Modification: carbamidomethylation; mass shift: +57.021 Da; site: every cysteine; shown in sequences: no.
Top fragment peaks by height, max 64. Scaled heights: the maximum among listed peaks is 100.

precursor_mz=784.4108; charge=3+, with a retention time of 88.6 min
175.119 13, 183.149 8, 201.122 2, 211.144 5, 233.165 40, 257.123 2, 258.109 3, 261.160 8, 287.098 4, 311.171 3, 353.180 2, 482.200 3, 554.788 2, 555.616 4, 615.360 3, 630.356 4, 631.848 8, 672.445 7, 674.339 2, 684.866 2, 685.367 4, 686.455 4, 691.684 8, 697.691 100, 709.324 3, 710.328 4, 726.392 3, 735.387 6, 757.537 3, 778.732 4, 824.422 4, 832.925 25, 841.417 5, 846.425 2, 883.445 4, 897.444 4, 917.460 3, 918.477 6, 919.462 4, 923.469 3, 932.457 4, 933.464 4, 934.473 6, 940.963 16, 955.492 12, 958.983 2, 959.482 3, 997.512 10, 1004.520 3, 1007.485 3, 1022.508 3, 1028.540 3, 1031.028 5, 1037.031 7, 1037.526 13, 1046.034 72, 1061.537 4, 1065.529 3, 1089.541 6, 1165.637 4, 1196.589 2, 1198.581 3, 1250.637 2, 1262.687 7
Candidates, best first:
1) FIPLSEPAPVPPIPNEQQLAR with a calcium ion in place of two protons (+37.947 Da) (unlocalised) [40%]
Ions assigned: y19^3 (697.691); y19^2 (1046.034); a2 (233.165); y17^2 (940.963); y1 (175.119); y19-NH3^2 (1037.526); y8 (955.492); y18^2 (997.512); y11^2 (631.848); b2 (261.160); IP-CO internal (183.149); y11 (1262.687); y19-H2O^2 (1037.031); b10 (1089.541); y20^3 (735.387); y7-NH3 (841.417); IP internal (211.144); a10 (1061.537); parent-NH3^3 (778.732); y10 (1165.637); y16^2 (897.444); y17-NH3^2 (932.457); y5 (615.360); y6-H2O (726.392); EQ internal (258.109); QQ internal (257.123); LS internal (201.122)

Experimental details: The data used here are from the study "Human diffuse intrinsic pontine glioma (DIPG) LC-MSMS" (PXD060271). This one is from Homo sapiens. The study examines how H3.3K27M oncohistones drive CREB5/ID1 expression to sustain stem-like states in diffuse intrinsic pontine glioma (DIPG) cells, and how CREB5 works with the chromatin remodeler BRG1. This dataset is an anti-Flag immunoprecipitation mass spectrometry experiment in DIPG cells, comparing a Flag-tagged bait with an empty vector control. Peptides were produced with trypsin as the protease. Acquisition: HCD on Q Exactive HF.